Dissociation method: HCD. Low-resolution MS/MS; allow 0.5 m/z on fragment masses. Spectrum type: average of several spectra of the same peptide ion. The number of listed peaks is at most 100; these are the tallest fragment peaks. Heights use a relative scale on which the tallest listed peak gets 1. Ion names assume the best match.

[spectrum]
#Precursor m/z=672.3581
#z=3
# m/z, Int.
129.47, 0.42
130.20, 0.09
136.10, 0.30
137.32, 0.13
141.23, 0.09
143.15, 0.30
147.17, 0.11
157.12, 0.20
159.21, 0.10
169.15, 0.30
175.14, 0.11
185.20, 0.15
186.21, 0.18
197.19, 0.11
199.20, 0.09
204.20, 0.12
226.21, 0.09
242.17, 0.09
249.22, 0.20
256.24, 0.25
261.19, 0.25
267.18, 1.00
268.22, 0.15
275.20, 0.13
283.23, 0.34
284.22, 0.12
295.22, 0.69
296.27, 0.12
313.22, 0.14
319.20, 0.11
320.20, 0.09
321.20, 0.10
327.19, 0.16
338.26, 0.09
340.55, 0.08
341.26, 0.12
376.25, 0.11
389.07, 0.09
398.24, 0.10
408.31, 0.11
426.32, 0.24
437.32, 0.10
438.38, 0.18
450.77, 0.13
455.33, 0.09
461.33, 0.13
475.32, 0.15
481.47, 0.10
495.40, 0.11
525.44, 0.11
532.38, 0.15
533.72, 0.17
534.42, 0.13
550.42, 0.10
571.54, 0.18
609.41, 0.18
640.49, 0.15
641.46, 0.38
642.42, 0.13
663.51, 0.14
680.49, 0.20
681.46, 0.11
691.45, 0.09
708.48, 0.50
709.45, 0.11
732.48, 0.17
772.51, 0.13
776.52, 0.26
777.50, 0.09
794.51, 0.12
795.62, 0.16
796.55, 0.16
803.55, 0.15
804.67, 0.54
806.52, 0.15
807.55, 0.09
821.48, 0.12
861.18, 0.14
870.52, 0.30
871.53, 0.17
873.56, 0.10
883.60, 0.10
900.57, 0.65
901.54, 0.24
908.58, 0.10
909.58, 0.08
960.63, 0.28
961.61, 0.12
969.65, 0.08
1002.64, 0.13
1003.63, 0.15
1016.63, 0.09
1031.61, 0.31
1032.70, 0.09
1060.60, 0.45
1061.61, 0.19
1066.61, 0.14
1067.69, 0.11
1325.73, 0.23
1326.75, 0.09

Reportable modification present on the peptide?
None to report.

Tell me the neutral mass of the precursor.
Applying (m/z − 1.00728) × 3 yields 2014.052 Da.

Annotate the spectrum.
* 147.17 = y1+
* 261.19 = y2+
* 376.25 = y3+
* 475.32 = y4+
* 732.48 = y7+
* 803.55 = y8+
* 900.57 = y9+
* 450.77 = y9++
* 1325.73 = y13+
* 663.51 = y13++
* 804.67 = y16++
* 861.18 = y17++
* 295.22 = b2+
* 408.31 = b3+
* 1016.63 = b9+
* 267.18 = a2+
* 901.54 = y9+ iso1
* 1326.75 = y13+ iso1

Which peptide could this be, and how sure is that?
FFIPGKPDNVPAGTVVDNK [secure, 99%]